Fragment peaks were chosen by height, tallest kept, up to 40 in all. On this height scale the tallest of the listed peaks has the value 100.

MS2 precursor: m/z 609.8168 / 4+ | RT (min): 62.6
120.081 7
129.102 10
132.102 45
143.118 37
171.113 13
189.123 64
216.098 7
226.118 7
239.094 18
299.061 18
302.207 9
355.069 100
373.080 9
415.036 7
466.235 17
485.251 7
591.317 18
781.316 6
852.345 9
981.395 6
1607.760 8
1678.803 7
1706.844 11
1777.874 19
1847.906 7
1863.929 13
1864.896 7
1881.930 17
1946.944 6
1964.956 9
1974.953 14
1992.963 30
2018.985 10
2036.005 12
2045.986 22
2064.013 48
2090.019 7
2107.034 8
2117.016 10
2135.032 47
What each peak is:
mz,ion
120.081,imm F
132.102,y1
171.113,y2-H2O
189.123,y2
216.098,int. SQ
226.118,b2-H2O
302.207,y3
781.316,b6
852.345,b7
981.395,b8
1706.844,b15
1777.874,b16
1847.906,b17-NH3
1864.896,b17
1974.953,b18-H2O
1992.963,b18
2036.005,a19
2045.986,b19-H2O
2064.013,b19
2107.034,a20
2117.016,b20-H2O
2135.032,b20
Best hit: DKETC(cam)FAEEGKKLVAASQAALGL, near certain
Chemical formula: C105H174N28O36S | Monoisotopic mass: 2435.2366 Da | Explained intensity: 56% | Bond coverage: 11 of 22 | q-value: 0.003 | Source protein: Albumin (ALB, P02768) | Protein positions: 587-609 | Taxon: Homo sapiens | Stretches of unproven order: D1-F6, E9-A15

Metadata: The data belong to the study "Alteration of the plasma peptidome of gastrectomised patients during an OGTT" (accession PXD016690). organism=Homo sapiens. Recorded for this sample: material: blood plasma; extract: acetonitrile precipitation and HLB solid-phase extraction (peptides). Peptides analyzed as is, no protease digest. The measurements were made on Q Exactive.